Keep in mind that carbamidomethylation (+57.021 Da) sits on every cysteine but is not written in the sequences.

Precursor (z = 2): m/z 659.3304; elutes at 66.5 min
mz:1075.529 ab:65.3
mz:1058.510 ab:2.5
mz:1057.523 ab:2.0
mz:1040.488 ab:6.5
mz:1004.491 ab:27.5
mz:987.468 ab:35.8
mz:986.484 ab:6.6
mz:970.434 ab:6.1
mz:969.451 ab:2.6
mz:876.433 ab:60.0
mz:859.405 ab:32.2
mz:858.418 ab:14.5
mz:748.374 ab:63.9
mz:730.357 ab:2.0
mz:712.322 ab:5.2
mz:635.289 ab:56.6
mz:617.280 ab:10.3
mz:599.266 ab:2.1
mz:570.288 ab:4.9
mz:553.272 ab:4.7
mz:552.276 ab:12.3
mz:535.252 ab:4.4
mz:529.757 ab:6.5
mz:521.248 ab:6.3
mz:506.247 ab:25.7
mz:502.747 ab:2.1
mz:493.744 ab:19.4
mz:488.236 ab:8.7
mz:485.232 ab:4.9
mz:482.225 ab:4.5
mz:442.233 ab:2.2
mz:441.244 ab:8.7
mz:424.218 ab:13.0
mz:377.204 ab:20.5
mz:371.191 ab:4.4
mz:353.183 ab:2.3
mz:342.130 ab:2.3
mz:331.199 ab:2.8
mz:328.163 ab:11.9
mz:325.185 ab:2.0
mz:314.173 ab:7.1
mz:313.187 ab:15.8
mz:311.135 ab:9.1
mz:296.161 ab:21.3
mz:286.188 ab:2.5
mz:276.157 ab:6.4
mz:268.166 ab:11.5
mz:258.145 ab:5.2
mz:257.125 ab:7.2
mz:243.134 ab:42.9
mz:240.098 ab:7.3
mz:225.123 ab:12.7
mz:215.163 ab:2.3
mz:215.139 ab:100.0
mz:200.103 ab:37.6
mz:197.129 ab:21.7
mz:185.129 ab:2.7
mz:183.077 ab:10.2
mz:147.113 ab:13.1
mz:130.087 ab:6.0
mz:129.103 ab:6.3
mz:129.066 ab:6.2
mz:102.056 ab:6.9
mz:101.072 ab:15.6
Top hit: ELAQQIEETEK
Conf.: near certain, 99%
Modified residues: none
Molecular formula: C55H92N14O23
Calculated monoisotopic mass: 1316.6460 Da
Explained intensity: 87%
Cleavages seen: 9 of 10
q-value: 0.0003
Protein's organism: Gallus gallus
Measured neutral mass: 1316.646 Da
Residues whose order the peaks leave open: E1-L2
Fragment annotation:
mz:1075.529 ab:65.3 y9
mz:1058.510 ab:2.5 y9-NH3
mz:1057.523 ab:2.0 y9-H2O
mz:1040.488 ab:6.5 unassigned
mz:1004.491 ab:27.5 y8
mz:987.468 ab:35.8 y8-NH3
mz:986.484 ab:6.6 y8-H2O
mz:970.434 ab:6.1 unassigned
mz:969.451 ab:2.6 unassigned
mz:876.433 ab:60.0 y7
mz:859.405 ab:32.2 y7-NH3
mz:858.418 ab:14.5 y7-H2O
mz:748.374 ab:63.9 y6
mz:730.357 ab:2.0 y6-H2O
mz:712.322 ab:5.2 unassigned
mz:635.289 ab:56.6 y5
mz:617.280 ab:10.3 y5-H2O
mz:599.266 ab:2.1 unassigned
mz:570.288 ab:4.9 b5
mz:553.272 ab:4.7 unassigned
mz:552.276 ab:12.3 b5-H2O
mz:535.252 ab:4.4 unassigned
mz:529.757 ab:6.5 y9-NH3++
mz:521.248 ab:6.3 unassigned
mz:506.247 ab:25.7 y4
mz:502.747 ab:2.1 y8++
mz:493.744 ab:19.4 y8-H2O++
mz:488.236 ab:8.7 y4-H2O
mz:485.232 ab:4.9 unassigned
mz:482.225 ab:4.5 unassigned
mz:442.233 ab:2.2 b4
mz:441.244 ab:8.7 int(LAQQ)
mz:424.218 ab:13.0 b4-H2O
mz:377.204 ab:20.5 y3
mz:371.191 ab:4.4 int(QIE)
mz:353.183 ab:2.3 int(QIE-H2O)
mz:342.130 ab:2.3 unassigned
mz:331.199 ab:2.8 unassigned
mz:328.163 ab:11.9 int(AQQ)
mz:325.185 ab:2.0 unassigned
mz:314.173 ab:7.1 b3
mz:313.187 ab:15.8 int(LAQ)
mz:311.135 ab:9.1 unassigned
mz:296.161 ab:21.3 b3-H2O
mz:286.188 ab:2.5 unassigned
mz:276.157 ab:6.4 y2
mz:268.166 ab:11.5 unassigned
mz:258.145 ab:5.2 y2-H2O
mz:257.125 ab:7.2 int(QQ)
mz:243.134 ab:42.9 b2
mz:240.098 ab:7.3 unassigned
mz:225.123 ab:12.7 b2-H2O
mz:215.163 ab:2.3 unassigned
mz:215.139 ab:100.0 a2
mz:200.103 ab:37.6 int(AQ)
mz:197.129 ab:21.7 unassigned
mz:185.129 ab:2.7 int(LA)
mz:183.077 ab:10.2 unassigned
mz:147.113 ab:13.1 y1
mz:130.087 ab:6.0 y1-NH3
mz:129.103 ab:6.3 y1-H2O
mz:129.066 ab:6.2 unassigned
mz:102.056 ab:6.9 a1
mz:101.072 ab:15.6 imm. Q

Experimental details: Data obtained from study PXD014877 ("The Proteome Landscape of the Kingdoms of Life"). Proteins were subjected to digestion with trypsin. Spectra were acquired by HCD fragmentation; the instrument was Q Exactive.